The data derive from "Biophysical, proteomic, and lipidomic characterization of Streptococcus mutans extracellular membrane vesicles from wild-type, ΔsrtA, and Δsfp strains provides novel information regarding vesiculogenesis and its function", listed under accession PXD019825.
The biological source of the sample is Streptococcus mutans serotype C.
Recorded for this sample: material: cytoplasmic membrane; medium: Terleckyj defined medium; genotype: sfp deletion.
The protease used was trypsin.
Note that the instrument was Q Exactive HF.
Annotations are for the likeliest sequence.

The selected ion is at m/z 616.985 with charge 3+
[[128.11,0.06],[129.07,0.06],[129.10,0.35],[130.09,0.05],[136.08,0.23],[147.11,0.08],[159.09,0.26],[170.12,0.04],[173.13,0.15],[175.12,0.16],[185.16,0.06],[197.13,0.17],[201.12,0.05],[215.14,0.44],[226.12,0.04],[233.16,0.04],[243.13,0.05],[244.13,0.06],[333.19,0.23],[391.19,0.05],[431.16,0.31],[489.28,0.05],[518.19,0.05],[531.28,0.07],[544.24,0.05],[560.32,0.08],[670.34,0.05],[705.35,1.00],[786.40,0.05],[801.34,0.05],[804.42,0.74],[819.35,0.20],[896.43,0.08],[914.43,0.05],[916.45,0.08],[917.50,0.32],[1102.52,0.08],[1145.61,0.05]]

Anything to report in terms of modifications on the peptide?
No, nothing to report.

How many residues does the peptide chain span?
It has 17 residues.

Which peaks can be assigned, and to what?
175.12 is y1+, 531.28 is y4+, 705.35 is y6+, 804.42 is y7+, 917.50 is y8+, 1145.61 is y10+, 201.12 is b2+, 819.35 is b8+, 786.40 is y7-H2O+, 801.34 is b8-H2O+, 914.43 is b9-H2O+, 173.13 is a2+, 215.14 is internal-LE-CO, 243.13 is internal-LE, 431.16 is internal-PSMD, 544.24 is internal-PSMDI

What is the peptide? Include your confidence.
  VTTSPSMDILVSSNLER, very strong